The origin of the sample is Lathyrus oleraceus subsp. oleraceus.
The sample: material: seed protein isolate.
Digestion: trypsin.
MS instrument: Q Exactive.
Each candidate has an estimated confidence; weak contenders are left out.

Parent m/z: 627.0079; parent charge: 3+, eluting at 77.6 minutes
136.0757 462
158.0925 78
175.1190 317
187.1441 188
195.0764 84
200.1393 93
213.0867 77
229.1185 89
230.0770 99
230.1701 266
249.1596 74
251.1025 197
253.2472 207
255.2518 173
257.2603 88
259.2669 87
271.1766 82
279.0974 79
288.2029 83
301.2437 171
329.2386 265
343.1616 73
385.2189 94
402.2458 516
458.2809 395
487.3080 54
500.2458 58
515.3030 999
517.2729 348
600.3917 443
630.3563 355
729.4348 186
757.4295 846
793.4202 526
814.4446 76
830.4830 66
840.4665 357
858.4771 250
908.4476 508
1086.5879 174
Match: [TMT6plex]-VEGLETLDYLDNLR (prob. 99%)
Modifications: a TMT 6/10/11-plex tag on the N-terminus
Theoretical neutral mass: 1877.9937 Da
Intensity explained: 83%
Bond coverage: 12 of 13
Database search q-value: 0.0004
Source protein: glucose-6-phosphate 1-epimerase (KIW84_014049, A0A9D5GYM1)
Protein's organism: Pisum sativum
Measured neutral mass: 1878.002 Da
Ion assignments: 515.3030 b3, 757.4295 b5, 793.4202 y6, 402.2458 y3, 908.4476 y7, 136.0757 immonium Y, 458.2809 b2, 840.4665 b6-H2O, 630.3563 y5, 517.2729 y4, 175.1190 y1, 230.1701 cleaved tag, 329.2386 b1, 858.4771 b6, 251.1025 DY-CO internal, 729.4348 a5, 1086.5879 b8, 301.2437 a1, 230.0770 DN internal, 385.2189 y3-NH3, 229.1185 LD internal, 288.2029 y2, 271.1766 y2-NH3, 279.0974 DY internal, 158.0925 y1-NH3, 343.1616 LDN internal, 830.4830 a6, 500.2458 y4-NH3, 487.3080 a3